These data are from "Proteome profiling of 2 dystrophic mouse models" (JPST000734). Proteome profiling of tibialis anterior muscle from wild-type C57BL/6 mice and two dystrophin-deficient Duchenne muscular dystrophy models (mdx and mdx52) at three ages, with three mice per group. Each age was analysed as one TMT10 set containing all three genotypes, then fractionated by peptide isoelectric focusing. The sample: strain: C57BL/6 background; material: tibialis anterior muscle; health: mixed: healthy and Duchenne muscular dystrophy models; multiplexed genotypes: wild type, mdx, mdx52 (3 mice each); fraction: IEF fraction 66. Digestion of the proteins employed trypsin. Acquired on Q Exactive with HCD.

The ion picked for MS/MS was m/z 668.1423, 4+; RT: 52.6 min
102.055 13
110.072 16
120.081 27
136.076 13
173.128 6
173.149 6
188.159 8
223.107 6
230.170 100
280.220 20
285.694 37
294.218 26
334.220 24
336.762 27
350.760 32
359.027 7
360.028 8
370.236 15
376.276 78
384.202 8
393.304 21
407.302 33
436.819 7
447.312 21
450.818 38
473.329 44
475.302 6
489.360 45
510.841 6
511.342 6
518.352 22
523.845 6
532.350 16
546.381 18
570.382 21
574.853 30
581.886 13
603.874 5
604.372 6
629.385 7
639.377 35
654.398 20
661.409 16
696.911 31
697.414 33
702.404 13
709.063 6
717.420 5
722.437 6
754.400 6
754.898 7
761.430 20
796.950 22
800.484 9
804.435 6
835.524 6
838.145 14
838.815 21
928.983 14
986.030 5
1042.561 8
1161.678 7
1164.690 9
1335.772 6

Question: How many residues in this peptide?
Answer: The peptide is 17 residues long.

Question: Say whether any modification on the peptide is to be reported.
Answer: Yes, the peptide is modified: a TMT 6/10/11-plex tag on the N-terminus, a TMT 6/10/11-plex tag on K1 and a TMT 6/10/11-plex tag on K17.

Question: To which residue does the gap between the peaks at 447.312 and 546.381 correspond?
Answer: The spacing comes out at 99.069. That corresponds to valine (V), residue mass 99.068.

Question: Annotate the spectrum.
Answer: y1 +K[TMT6plex] = 376.28, y2 +A = 447.31, y3 +V = 546.38, y4 +D = 661.41, y8 2+ = 574.85, y9 2+ +E = 639.38, y11 2+ +DD = 754.40, y14 2+ +SYV = 928.98, b1 2+ +[TMT6plex]-K[TMT6plex] = 294.22, b2 2+ +L = 350.76, b3 2+ +L = 407.30, b4 2+ +S = 450.82, b5 2+ +Y = 532.35, b6 2+ +V = 581.89, b8 2+ +DD = 696.91, b9 2+ +E = 761.43, b10 2+ +A = 796.95, y5-NH3 = 800.48, imm(E) = 102.06, imm(F) = 120.08, imm(Y) = 136.08, whole tag = 230.17, b8 2+ 13C = 697.41, y11 2+ 13C = 754.90

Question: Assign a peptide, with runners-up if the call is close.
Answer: [TMT6plex]-K[TMT6plex]LLSYVDDEAFIRDVAK[TMT6plex] (confidence 0.99)